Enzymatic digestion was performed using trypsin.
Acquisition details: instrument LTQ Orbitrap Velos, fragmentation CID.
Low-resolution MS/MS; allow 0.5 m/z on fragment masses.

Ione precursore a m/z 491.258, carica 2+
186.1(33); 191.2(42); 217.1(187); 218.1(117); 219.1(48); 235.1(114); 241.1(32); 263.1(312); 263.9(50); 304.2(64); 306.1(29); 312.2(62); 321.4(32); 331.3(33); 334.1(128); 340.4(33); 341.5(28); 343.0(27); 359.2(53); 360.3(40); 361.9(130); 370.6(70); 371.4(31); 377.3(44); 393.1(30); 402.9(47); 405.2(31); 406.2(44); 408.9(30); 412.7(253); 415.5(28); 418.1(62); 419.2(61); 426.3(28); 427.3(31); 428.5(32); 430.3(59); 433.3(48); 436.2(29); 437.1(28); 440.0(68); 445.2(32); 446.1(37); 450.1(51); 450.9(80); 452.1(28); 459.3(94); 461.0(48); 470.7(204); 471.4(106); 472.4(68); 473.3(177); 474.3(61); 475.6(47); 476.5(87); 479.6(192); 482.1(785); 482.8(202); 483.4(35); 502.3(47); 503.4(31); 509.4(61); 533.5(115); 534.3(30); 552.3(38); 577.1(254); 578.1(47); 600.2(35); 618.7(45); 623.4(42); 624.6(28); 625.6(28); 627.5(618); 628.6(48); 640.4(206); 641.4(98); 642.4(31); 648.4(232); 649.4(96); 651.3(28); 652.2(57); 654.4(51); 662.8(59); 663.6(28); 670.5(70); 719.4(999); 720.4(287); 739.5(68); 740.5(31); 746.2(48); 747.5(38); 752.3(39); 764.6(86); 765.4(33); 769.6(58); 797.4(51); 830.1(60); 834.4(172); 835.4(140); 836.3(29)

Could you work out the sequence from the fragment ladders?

The 2+ precursor ion, m/z 491.258, has neutral mass 980.501 Da.

Stepping through the y ions from the C-terminus, beginning from water plus a proton (19.018):
y2 218.1: +199.1 = a gap that could be A + K/Q
y3 331.3: +113.2 = L/I
y4 430.3: +99.0 = V
y6 648.4: +218.1 = a gap that could be A + F, or A + M(+15.99), or C + D, or M + S
y7 719.4: +71.0 = A
y8 834.4: +115.0 = D
Last y ion to whole peptide (MH+): 147.1 = F

b series | from N-terminus | start H+ (1.007):
b2 263.1: +262.1 = a gap that could be D + F, or D + M(+15.99), or M + M, or V + Y
b3 334.1: +71.0 = A
b? 835.4: +501.3 = a gap that this step does not resolve
From the end of the b ladder to the whole peptide (MH+, less water): 128.1 = K/Q

Between the cleavages of b 835.4 and y 218.1, by the precursor mass: 71.0 = A

Sequence with mass gaps: FDA[gap 218.1]VLA(K/Q). I and L are not distinguished.

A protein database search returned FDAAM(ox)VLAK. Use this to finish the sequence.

The gap of 218.1 is AM(ox), calculated 218.073.
Total: 980.500 Da calculated, 980.501 Da from the precursor.

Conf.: very strong, 99%
Matched peaks: 218.1 (y_2); 235.1 (a_2); 263.1 (b_2); 306.1 (a_3); 331.3 (y_3); 334.1 (b_3); 430.3 (y_4); 482.1 (prec-H2O 2+); 648.4 (y_6); 649.4 (y_6 13C); 719.4 (y_7); 720.4 (y_7 13C); 834.4 (y_8); 835.4 (b_8); 836.3 (b_8 13C)